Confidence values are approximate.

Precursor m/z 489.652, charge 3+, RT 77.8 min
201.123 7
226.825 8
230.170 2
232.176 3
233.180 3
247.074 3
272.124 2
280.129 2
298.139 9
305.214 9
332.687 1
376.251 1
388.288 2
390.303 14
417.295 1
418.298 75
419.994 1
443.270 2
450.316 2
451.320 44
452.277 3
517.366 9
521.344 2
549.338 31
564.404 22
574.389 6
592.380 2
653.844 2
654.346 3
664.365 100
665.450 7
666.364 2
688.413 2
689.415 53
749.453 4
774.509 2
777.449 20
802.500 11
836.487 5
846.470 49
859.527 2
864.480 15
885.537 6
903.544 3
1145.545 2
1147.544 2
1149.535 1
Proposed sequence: [TMTpro]-IVGDLTLK[TMTpro] 0.95
Theoretical neutral mass: 1465.9365 Da
Bond coverage: 7 of 7
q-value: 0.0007
Protein: YceI protein (yceI, Q6MP59)
Species: Bdellovibrio bacteriovorus
Neutral mass: 1465.934 Da
Fragment assignments: 272.124 (internal-VGD); 305.214 (tag ion); 390.303 (a1); 418.298 (b1); 451.320 (y1); 517.366 (b2); 564.404 (y2); 574.389 (b3); 665.450 (y3); 689.415 (b4); 774.509 (a5); 802.500 (b5); 885.537 (b6-H2O); 903.544 (b6)

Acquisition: Sample from Bdellovibrio bacteriovorus HD100. Cleavage enzyme: trypsin. Measurements were performed with Orbitrap Fusion Lumos as the instrument.